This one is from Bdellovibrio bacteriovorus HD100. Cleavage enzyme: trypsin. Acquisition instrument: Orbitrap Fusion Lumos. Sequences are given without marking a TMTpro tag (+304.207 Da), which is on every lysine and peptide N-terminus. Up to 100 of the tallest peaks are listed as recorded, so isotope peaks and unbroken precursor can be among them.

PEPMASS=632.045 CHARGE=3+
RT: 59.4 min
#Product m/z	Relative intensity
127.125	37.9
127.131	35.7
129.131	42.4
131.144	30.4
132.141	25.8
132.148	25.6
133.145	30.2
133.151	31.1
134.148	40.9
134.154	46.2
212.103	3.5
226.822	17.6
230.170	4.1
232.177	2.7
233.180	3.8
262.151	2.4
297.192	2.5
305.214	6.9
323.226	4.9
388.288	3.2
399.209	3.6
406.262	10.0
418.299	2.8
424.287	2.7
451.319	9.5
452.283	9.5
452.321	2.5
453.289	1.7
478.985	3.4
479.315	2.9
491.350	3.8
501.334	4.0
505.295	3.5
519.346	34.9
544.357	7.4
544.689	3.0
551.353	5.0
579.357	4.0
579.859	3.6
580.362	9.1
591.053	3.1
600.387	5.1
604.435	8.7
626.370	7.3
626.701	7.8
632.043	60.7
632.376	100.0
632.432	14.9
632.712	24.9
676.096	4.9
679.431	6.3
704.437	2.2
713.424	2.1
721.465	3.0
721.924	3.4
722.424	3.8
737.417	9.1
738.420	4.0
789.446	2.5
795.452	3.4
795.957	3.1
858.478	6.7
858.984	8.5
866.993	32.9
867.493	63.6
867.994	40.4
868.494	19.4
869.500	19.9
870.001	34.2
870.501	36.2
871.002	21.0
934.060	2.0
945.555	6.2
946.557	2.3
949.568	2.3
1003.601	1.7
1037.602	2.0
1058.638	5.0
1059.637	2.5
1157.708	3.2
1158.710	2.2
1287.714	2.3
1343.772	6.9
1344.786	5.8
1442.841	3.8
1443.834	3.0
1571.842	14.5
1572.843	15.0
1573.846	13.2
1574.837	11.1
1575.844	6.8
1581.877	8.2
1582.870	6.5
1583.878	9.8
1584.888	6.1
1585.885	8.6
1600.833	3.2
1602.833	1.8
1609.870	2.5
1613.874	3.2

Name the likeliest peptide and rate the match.
FVGEVLSHNKR, near certain

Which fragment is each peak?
{"721.465": "y3", "945.555": "y5", "1058.638": "y6", "1157.708": "y7", "579.357": "y7(2+)", "1343.772": "y9", "1442.841": "y10", "721.924": "y10(2+)", "452.283": "b1", "551.353": "b2", "737.417": "b4", "949.568": "b6", "1287.714": "b9", "704.437": "y3-17", "424.287": "a1", "626.370": "precursor-17(3+)", "632.043": "precursor(3+)", "305.214": "cleaved tag", "127.125": "reporter", "127.131": "reporter", "129.131": "reporter", "131.144": "reporter", "132.141": "reporter", "132.148": "reporter", "133.145": "reporter", "133.151": "reporter", "134.148": "reporter", "134.154": "reporter", "453.289": "b1 M+1", "579.859": "y7(2+) M+1", "626.701": "precursor-17(3+) M+1", "632.376": "precursor(3+) M+1", "632.712": "precursor(3+) M+2", "722.424": "y10(2+) M+1", "738.420": "b4 M+1", "946.557": "y5 M+1", "1059.637": "y6 M+1", "1158.710": "y7 M+1", "1344.786": "y9 M+1", "1443.834": "y10 M+1"}

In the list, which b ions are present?
b1, b2, b4, b6 and b9.

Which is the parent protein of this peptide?
Agmatinase (speB, Q6MHV0), residues 109 to 119.

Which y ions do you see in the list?
y3, y5, y6, y7, y9 and y10.